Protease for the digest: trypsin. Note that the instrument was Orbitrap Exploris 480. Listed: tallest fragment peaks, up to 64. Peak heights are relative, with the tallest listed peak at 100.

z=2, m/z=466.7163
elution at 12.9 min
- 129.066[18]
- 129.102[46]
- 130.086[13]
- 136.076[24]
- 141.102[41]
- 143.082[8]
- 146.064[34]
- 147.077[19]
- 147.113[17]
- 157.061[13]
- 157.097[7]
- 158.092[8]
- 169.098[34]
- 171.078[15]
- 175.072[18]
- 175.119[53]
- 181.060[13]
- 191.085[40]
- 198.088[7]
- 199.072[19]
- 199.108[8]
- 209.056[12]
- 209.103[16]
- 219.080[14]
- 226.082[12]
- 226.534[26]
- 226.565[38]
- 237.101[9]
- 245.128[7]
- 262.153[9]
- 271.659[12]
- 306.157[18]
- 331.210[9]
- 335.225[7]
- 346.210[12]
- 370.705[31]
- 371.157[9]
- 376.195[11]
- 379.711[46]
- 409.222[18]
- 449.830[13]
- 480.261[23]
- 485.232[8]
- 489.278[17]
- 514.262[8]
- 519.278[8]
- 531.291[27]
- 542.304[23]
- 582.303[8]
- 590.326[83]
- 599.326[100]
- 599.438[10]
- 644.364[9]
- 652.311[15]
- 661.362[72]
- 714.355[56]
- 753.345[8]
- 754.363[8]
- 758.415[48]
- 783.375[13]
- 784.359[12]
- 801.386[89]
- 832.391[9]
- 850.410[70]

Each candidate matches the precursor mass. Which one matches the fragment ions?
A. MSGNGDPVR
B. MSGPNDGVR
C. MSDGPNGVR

Option: C; peptide: MSDGPNGVR. Matched b and y ions per candidate: 4 for A, 5 for B and 8 for C.

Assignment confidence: 99%
Marked peaks: {"175.119": "y1", "331.210": "y3", "542.304": "y5", "271.659": "y5²⁺", "599.326": "y6", "714.355": "y7", "801.386": "y8", "219.080": "b2", "158.092": "y1-NH3", "582.303": "y6-NH3", "783.375": "y8-H2O", "784.359": "y8-NH3", "191.085": "a2"}
Likely interfering peptide: ENPAHPTGDAAYR (3+, m/z 466.88): y3 409.222, y4 480.261, y6 652.311, y8 850.410